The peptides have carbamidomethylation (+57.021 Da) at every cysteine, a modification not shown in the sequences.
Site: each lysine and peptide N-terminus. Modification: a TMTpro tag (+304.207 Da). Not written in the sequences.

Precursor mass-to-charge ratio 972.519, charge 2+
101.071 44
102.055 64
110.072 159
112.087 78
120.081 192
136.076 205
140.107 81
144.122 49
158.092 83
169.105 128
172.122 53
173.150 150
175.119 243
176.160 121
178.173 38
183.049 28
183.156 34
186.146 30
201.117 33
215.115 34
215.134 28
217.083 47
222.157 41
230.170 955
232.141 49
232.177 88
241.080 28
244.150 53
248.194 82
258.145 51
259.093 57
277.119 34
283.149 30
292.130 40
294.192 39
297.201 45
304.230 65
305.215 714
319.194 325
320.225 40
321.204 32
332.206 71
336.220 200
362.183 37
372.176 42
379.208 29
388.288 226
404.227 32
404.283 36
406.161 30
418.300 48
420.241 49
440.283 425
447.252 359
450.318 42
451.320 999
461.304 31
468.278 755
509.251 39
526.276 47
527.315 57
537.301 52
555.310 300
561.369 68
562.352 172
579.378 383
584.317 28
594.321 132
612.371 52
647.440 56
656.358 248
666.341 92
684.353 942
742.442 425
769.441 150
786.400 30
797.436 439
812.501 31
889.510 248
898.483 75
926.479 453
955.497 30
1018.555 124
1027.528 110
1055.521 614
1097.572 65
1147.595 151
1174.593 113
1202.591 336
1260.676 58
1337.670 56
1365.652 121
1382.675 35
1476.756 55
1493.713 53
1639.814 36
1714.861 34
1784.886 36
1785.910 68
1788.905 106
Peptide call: YSEIEEFYQK, 0.99
PTMs: only the fixed ones | Calculated monoisotopic mass: 1943.0173 Da | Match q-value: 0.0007 | Protein match: HCLS1-binding protein 3 (HS1BP3, Q53T59) | Measured neutral mass: 1943.023 Da
Identified fragments:
ion	m/z
y(1)	451.320
y(2)	579.378
y(3)	742.442
y(4)	889.510
y(5)	1018.555
y(6)	1147.595
y(7)	1260.676
y(9)	1476.756
b(1)	468.278
b(2)	555.310
b(3)	684.353
b(4)	797.436
b(5)	926.479
b(6)	1055.521
b(7)	1202.591
b(8)	1365.652
b(9)	1493.713
y(2)-H2O	561.369
y(2)-NH3	562.352
b(2)-H2O	537.301
b(3)-H2O	666.341
a(1)	440.283
a(2)	527.315
a(3)	656.358
a(4)	769.441
a(5)	898.483
a(6)	1027.528
a(7)	1174.593
internal-SE	217.083
internal-EE-H2O	241.080
internal-EE	259.093
internal-EF	277.119
internal-YQ	292.130
internal-EIE	372.176
internal-EEF	406.161
immonium Q	101.071
immonium E	102.055
immonium F	120.081
immonium Y	136.076
tag ion	305.215

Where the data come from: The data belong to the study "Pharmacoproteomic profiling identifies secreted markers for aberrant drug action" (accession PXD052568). Source species: Homo sapiens. Sample details: strain: HepaRG. Proteins were cut into peptides with trypsin.